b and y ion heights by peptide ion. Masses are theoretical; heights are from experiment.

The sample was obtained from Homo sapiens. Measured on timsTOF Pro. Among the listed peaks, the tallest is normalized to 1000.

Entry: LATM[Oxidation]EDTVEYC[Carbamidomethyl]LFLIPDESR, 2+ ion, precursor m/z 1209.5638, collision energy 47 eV
BEGIN PEAKS
m/z:391.194 | h:381 | id:y(3)
m/z:433.212 | h:188 | id:b(4)
m/z:506.221 | h:223 | id:y(4)
m/z:603.273 | h:1000 | id:y(5)
m/z:677.281 | h:59 | id:b(6)
m/z:716.357 | h:297 | id:y(6)
m/z:778.329 | h:465 | id:b(7)
m/z:829.441 | h:153 | id:y(7)
m/z:877.397 | h:168 | id:b(8)
m/z:976.510 | h:114 | id:y(8)
m/z:1006.440 | h:64 | id:b(9)
m/z:1089.594 | h:262 | id:y(9)
m/z:1169.503 | h:337 | id:b(10)
m/z:1541.730 | h:248 | id:y(12)
END PEAKS

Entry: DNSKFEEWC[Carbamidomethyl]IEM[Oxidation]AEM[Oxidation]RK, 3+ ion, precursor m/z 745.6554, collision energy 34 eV
BEGIN PEAKS
m/z:303.214 | h:611 | id:y(2)
m/z:317.109 | h:722 | id:b(3)
m/z:399.186 | h:454 | id:y(6) 2+
m/z:445.204 | h:546 | id:b(4)
m/z:450.249 | h:879 | id:y(3)
m/z:463.707 | h:917 | id:y(7) 2+
m/z:520.249 | h:509 | id:y(8) 2+
m/z:579.292 | h:213 | id:y(4)
m/z:592.273 | h:824 | id:b(5)
m/z:598.737 | h:1000 | id:b(9) 2+
m/z:600.265 | h:528 | id:y(9) 2+
m/z:650.329 | h:519 | id:y(5)
m/z:693.304 | h:93 | id:y(10) 2+
m/z:721.315 | h:426 | id:b(6)
m/z:797.364 | h:917 | id:y(6)
m/z:822.347 | h:417 | id:y(12) 2+
m/z:850.358 | h:602 | id:b(7)
m/z:895.881 | h:426 | id:y(13) 2+
m/z:926.407 | h:759 | id:y(7)
m/z:959.928 | h:879 | id:y(14) 2+
m/z:1003.444 | h:333 | id:y(15) 2+
m/z:1036.437 | h:574 | id:b(8)
m/z:1039.491 | h:565 | id:y(8)
m/z:1196.468 | h:352 | id:b(9)
m/z:1199.522 | h:102 | id:y(9)
END PEAKS

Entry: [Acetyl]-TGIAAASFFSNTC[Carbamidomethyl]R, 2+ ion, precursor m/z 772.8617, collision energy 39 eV
BEGIN PEAKS
m/z:314.171 | h:642 | id:b(3)
m/z:335.150 | h:608 | id:y(2)
m/z:385.208 | h:700 | id:b(4)
m/z:456.245 | h:1000 | id:b(5)
m/z:527.282 | h:500 | id:b(6)
m/z:550.240 | h:725 | id:y(4)
m/z:614.314 | h:817 | id:b(7)
m/z:637.272 | h:433 | id:y(5)
m/z:784.341 | h:258 | id:y(6)
m/z:908.451 | h:417 | id:b(9)
m/z:931.409 | h:400 | id:y(7)
m/z:1018.441 | h:200 | id:y(8)
m/z:1089.478 | h:758 | id:y(9)
m/z:1160.515 | h:367 | id:y(10)
m/z:1231.552 | h:233 | id:y(11)
END PEAKS

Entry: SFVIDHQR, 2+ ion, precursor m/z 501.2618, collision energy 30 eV
BEGIN PEAKS
m/z:235.108 | h:255 | id:b(2)
m/z:303.178 | h:260 | id:y(2)
m/z:334.176 | h:216 | id:b(3)
m/z:440.236 | h:1000 | id:y(3)
m/z:555.263 | h:413 | id:y(4)
m/z:668.347 | h:574 | id:y(5)
m/z:767.416 | h:351 | id:y(6)
m/z:827.405 | h:120 | id:b(7)
m/z:914.484 | h:99 | id:y(7)
END PEAKS

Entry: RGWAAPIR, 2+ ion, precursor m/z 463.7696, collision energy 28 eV
BEGIN PEAKS
m/z:288.203 | h:282 | id:y(2)
m/z:385.256 | h:274 | id:y(3)
m/z:400.209 | h:212 | id:b(3)
m/z:456.293 | h:263 | id:y(4)
m/z:471.246 | h:463 | id:b(4)
m/z:527.330 | h:427 | id:y(5)
m/z:542.283 | h:1000 | id:b(5)
m/z:639.336 | h:251 | id:b(6)
m/z:713.409 | h:455 | id:y(6)
m/z:752.420 | h:243 | id:b(7)
m/z:770.431 | h:310 | id:y(7)
END PEAKS

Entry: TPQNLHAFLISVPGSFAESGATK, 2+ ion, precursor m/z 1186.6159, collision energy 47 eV
BEGIN PEAKS
m/z:376.219 | h:851 | id:y(4)
m/z:441.209 | h:776 | id:b(4)
m/z:463.251 | h:806 | id:y(5)
m/z:554.293 | h:612 | id:b(5)
m/z:663.331 | h:582 | id:y(7)
m/z:691.352 | h:1000 | id:b(6)
m/z:762.389 | h:746 | id:b(7)
m/z:810.399 | h:328 | id:y(8)
m/z:909.458 | h:313 | id:b(8)
m/z:1022.542 | h:702 | id:b(9)
m/z:1051.505 | h:373 | id:y(11)
m/z:1135.626 | h:328 | id:b(10)
m/z:1237.606 | h:149 | id:y(13)
m/z:1321.726 | h:761 | id:b(12)
m/z:1350.690 | h:313 | id:y(14)
END PEAKS